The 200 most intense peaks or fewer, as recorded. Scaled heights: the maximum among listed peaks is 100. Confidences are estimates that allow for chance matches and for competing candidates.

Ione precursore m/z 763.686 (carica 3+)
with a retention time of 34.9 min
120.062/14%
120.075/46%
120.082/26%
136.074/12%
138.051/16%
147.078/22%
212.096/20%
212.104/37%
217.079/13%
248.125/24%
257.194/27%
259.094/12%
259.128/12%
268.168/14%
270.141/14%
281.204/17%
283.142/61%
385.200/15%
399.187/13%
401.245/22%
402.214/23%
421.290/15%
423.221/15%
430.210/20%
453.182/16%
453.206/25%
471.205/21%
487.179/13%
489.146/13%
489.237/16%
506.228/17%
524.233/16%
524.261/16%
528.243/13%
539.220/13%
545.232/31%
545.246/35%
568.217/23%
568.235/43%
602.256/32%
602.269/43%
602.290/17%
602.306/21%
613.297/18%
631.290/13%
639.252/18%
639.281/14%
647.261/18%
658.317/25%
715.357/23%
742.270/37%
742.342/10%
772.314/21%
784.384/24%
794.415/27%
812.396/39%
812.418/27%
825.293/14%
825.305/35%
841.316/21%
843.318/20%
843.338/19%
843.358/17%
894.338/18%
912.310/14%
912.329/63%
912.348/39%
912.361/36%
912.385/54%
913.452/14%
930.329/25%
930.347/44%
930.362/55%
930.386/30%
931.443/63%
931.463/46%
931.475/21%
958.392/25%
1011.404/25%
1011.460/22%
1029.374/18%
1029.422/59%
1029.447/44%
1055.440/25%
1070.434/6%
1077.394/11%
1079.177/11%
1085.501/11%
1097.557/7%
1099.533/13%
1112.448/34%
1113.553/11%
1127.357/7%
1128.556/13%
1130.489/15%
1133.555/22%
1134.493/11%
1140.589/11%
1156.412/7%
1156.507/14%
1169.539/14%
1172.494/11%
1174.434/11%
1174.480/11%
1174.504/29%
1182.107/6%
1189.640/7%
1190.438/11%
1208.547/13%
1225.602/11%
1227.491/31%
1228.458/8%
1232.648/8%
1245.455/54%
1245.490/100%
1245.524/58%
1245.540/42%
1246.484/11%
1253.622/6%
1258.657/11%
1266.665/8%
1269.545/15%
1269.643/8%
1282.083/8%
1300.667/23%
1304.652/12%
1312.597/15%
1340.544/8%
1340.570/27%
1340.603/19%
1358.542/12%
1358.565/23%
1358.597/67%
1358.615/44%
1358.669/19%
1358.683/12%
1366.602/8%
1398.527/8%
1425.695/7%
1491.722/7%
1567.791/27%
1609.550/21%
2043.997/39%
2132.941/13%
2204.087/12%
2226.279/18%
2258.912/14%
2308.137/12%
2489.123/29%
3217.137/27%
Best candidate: APPEEDCTSVTDLPNAFDGPIT (90%)
Molecular formula: C98H149N23O38S
Matched intensity: 26%
Protein match: CD44 antigen (CD44, P16070)
Species: Homo sapiens
Measured neutral mass: 2288.036 Da
Peak annotations:
120.062,y(1)
120.082,imm F
268.168,int GPI
283.142,int PNA
430.210,int PNAF
506.228,b(5)-H2O
524.233,b(5)
545.232,int PNAFD
568.217,int PPEED
602.256,int PNAFDG
631.290,y(6)-H2O
639.252,b(6)
742.270,b(7)
825.305,b(8)-H2O
843.318,b(8)
912.348,b(9)-H2O
913.452,y(9)-H2O
930.347,b(9)
931.443,y(9)
1011.404,b(10)-H2O
1029.422,b(10)
1112.448,b(11)-H2O
1130.489,b(11)
1227.491,b(12)-H2O
1245.490,b(12)
1246.484,b(12) isotope
1340.570,b(13)-H2O
1358.565,b(13)

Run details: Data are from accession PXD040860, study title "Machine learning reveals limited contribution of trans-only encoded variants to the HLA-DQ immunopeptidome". Organism(s): Homo sapiens. Experimental condition: run type: fraction series; strain: IHW09060; material: HLA-homozygous B lymphoblastoid cells; medium: RPMI with 15% fetal bovine serum and sodium pyruvate; extract: HLA-DQ-bound peptides (SPVL3 antibody affinity eluate); fraction: RP-HPLC fraction 24. The spectra come from peptides that were not subjected to protease digestion. The spectra were recorded on TripleTOF 5600.